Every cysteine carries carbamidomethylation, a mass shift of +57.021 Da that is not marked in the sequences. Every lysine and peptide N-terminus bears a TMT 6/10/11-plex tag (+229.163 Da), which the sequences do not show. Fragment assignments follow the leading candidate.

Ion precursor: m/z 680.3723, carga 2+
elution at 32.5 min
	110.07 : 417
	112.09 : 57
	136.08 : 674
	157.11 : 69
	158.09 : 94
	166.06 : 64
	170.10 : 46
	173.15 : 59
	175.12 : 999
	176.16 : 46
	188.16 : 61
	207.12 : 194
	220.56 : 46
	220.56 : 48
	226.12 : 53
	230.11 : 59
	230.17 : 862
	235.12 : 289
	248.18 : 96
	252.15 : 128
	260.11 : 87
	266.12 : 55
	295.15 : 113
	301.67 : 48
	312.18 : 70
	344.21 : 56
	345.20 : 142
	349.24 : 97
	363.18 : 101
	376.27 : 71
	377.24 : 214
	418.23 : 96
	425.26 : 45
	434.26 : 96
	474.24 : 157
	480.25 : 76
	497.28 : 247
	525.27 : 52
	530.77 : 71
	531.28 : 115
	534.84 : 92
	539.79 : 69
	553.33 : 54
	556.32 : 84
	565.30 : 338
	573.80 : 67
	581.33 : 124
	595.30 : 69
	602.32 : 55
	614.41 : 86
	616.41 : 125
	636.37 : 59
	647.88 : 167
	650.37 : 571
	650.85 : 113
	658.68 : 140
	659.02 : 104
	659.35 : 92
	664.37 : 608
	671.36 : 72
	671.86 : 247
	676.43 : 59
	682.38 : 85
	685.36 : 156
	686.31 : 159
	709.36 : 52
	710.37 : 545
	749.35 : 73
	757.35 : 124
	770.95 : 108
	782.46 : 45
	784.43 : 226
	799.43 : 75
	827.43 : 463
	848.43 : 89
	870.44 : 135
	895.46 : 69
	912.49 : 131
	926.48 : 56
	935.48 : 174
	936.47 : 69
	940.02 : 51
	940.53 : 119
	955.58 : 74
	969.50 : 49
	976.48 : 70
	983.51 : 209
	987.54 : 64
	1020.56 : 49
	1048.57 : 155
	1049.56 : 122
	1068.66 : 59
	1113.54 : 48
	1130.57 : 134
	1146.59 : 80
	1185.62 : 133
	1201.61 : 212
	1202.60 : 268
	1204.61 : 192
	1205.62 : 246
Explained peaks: 175.12 y1, 312.18 y2, 425.26 y3, 650.37 y5, 926.48 y7, 983.51 y8, 377.24 b1, 434.26 b2, 581.33 b3, 710.37 b4, 935.48 b6, 1048.57 b7, 1185.62 b8, 157.11 y1-H2O, 158.09 y1-NH3, 295.15 y2-NH3, 349.24 a1, 682.38 a4, 671.36 prec-H2O++, 671.86 prec-NH3++, 110.07 Imm-H, 112.09 Imm-R-NH3, 230.17 cleaved tag
Candidates, best first:
  FGFEPQLHR (confidence 0.99)
PTMs: only the fixed ones | Calculated mass: 1358.7298 Da | Precursor error: +0.2 ppm | Matched intensity: 37% | Backbone bonds with an ion: 7 of 8 | Neutral mass: 1358.730 Da | Order not shown by the fragments: P5-Q6
Likely co-fragmented peptide: GMFVYPHQVEQVM[Oxidation]AR/3 at m/z 679.68, with 418.23 b2, 565.30 b3, 664.37 b4, 827.43 b5, 848.43 y7, 1113.54 y9

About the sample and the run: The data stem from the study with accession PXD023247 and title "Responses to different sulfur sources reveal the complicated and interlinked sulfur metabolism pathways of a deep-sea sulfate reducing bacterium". The sample was prepared from Oceanidesulfovibrio marinus. The sample: run type: fraction series; strain: CS1; material: cells. Protein digestion was performed with trypsin. The mass spectrometer used was Q Exactive Plus, with HCD as the fragmentation method.